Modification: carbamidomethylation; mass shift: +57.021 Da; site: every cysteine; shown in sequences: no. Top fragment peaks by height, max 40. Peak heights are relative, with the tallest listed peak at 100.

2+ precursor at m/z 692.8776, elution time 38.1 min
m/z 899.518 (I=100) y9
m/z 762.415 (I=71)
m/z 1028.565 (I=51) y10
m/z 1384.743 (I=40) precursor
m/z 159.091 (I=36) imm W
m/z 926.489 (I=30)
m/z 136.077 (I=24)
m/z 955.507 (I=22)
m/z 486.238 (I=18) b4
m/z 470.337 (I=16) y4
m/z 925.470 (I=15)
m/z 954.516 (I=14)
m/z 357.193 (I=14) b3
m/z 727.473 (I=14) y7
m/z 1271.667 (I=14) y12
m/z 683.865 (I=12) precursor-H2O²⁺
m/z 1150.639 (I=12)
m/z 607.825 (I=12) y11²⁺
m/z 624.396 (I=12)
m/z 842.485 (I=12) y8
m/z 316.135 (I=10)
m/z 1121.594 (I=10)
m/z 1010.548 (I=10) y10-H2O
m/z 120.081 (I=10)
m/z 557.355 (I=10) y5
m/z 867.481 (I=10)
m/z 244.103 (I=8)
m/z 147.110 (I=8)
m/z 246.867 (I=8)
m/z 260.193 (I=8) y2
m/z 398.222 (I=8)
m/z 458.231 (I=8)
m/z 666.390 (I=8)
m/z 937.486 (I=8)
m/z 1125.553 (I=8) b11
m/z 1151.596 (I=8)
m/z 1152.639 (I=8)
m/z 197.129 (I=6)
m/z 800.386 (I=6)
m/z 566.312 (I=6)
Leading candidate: LGWEGDGLSPLIK (99%)
PTMs: none
Intensity explained: 53%
Cleavages seen: 9 of 12
Protein: BEACH domain-containing protein (CEY00_Acc14608, A0A2R6QSA9)
Position in protein: 2972-2984
Species: Actinidia chinensis
Neutral mass: 1383.741 Da

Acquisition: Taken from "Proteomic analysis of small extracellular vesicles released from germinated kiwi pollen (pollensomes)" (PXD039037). The sample was sourced from Actinidia chinensis. Experimental condition: material: extracellular vesicles from pollen; treatment: germinated pollen; medium: germination medium (10% sucrose, boric acid, calcium nitrate). Protein cleavage by trypsin. MS instrument: TripleTOF 6600.